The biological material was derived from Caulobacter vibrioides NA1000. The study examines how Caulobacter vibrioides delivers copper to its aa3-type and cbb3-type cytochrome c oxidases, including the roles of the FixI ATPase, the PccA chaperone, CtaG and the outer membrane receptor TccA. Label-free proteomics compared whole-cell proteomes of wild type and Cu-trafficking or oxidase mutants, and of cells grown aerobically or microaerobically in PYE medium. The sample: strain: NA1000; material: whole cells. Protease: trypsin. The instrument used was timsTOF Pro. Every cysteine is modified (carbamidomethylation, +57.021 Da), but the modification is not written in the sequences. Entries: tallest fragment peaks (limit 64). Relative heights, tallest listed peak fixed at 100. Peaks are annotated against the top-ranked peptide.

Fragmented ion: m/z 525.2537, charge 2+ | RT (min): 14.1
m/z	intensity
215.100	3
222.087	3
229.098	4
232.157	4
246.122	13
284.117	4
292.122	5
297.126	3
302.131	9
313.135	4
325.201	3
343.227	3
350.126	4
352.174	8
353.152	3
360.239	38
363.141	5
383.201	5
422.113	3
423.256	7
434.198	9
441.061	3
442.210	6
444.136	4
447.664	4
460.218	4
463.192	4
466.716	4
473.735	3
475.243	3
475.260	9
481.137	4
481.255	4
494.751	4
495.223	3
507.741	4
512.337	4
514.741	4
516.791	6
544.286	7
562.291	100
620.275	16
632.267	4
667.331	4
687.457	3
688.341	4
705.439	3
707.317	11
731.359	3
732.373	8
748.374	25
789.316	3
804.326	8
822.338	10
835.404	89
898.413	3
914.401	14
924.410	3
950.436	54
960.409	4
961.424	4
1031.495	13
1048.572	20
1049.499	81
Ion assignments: [(360.239, "y3"), (475.260, "y4"), (562.291, "y5"), (748.374, "y6"), (835.404, "y7"), (950.436, "y8"), (215.100, "b2"), (302.131, "b3"), (544.286, "y5-H2O"), (731.359, "y6-NH3"), (466.716, "y8-H2O 2+"), (1049.499, "precursor")]
Best hit: VDSWSDGRK
Conf.: 99%
PTMs: none; Chemical formula: C44H68N14O16; Theoretical neutral mass: 1048.4938 Da; Mass error: -0.9 ppm; Explained intensity: 60%; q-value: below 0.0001; Precursor neutral mass: 1048.493 Da; Residues the ladder does not order: G7-K9